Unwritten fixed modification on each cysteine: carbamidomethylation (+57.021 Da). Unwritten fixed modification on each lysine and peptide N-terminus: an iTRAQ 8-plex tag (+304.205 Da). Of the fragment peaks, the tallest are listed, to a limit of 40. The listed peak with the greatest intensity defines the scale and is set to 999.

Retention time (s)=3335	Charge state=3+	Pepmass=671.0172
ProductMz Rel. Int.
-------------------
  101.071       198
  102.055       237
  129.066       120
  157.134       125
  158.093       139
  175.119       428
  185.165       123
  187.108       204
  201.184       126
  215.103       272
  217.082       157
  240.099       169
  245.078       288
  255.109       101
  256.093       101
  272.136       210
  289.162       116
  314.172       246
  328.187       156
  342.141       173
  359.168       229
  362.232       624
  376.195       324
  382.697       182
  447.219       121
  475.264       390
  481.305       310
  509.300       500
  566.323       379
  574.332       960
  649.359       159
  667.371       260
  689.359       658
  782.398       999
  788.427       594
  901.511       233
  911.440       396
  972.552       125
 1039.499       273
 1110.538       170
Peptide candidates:
- GFGTDEQAIVDVVSNR [very strong]
Modifications: only the fixed ones | Bonds covered: 15 of 15 | Order taken from the database: none
Peak annotations: imm(Q) = 101.071; imm(E) = 102.055; y1-NH3+ = 158.093; y1+ = 175.119; internal VS = 187.108; internal VD = 215.103; internal TD = 217.082; internal DE = 245.078; y2-NH3+ = 272.136; y2+ = 289.162; internal VDV = 314.172; internal IVD = 328.187; y3-NH3+ = 359.168; b1+ = 362.232; y3+ = 376.195; y4+ = 475.264; a2+ = 481.305; b2+ = 509.300; b3+ = 566.323; y5+ = 574.332; b4-H2O+ = 649.359; b4+ = 667.371; y6+ = 689.359; b5+ = 782.398; y7+ = 788.427; y8+ = 901.511; b6+ = 911.440; y9+ = 972.552; b7+ = 1039.499; b8+ = 1110.538

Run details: Organism(s): Rattus rattus. Conditions of this sample: material: INS-1E insulinoma cells; strain: INS-1E. Proteins were subjected to digestion with trypsin. Instrument: LTQ Orbitrap Velos (fragmentation by HCD).